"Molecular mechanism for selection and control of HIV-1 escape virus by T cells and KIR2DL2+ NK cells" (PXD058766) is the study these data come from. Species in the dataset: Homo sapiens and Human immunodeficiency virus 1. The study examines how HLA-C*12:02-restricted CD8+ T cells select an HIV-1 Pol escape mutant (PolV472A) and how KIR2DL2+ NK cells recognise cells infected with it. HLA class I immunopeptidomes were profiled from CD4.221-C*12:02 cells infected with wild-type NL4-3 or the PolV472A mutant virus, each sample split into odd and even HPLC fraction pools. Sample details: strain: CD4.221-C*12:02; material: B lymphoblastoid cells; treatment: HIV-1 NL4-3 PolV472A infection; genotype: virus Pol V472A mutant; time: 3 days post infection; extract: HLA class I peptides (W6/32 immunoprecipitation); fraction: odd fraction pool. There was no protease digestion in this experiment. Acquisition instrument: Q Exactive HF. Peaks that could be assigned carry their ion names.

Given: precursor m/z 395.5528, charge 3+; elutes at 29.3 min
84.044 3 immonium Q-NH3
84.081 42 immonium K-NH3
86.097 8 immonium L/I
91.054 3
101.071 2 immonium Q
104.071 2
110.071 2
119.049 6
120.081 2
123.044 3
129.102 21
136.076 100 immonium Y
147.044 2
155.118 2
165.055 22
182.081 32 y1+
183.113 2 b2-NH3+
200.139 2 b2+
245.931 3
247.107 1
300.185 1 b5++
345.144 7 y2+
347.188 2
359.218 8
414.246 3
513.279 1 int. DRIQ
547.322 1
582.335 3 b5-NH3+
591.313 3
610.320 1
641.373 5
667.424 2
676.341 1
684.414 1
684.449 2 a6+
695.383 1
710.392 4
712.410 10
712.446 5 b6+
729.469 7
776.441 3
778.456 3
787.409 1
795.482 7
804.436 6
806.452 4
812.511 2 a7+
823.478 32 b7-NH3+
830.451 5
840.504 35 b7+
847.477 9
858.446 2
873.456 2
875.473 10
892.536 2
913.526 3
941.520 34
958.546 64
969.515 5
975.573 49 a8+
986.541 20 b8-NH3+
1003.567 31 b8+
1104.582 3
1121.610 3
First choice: KAKDRIQYY (99%)
Modified residues: none | Molecular formula: C54H85N15O15 | Calculated mass: 1183.6350 Da | Observed mass: 1183.637 Da